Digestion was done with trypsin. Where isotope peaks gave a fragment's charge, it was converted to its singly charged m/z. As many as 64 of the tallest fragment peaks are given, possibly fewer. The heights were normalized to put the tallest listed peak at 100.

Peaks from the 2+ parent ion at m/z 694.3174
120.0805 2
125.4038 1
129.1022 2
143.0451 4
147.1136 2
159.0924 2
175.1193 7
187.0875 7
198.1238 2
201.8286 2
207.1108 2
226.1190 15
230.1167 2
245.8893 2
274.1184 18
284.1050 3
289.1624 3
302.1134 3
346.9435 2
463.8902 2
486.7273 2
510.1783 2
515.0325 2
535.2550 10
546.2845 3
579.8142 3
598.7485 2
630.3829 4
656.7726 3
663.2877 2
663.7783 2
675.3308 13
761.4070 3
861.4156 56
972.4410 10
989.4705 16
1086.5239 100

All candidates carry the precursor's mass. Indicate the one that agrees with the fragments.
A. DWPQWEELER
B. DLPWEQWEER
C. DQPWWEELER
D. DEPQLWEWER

A = DWPQWEELER.

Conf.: very high, 99%
Annotation: 175.1193 [y1+], 546.2845 [y4+], 675.3308 [y5+], 861.4156 [y6+], 989.4705 [y7+], 1086.5239 [y8+], 302.1134 [b2+], 972.4410 [y7-NH3+], 486.7273 [y7-NH3++], 535.2550 [y8-NH3++], 284.1050 [b2-H2O+], 274.1184 [a2+], 198.1238 [int(PQ-CO)], 226.1190 [int(PQ)], 159.0924 [immonium W]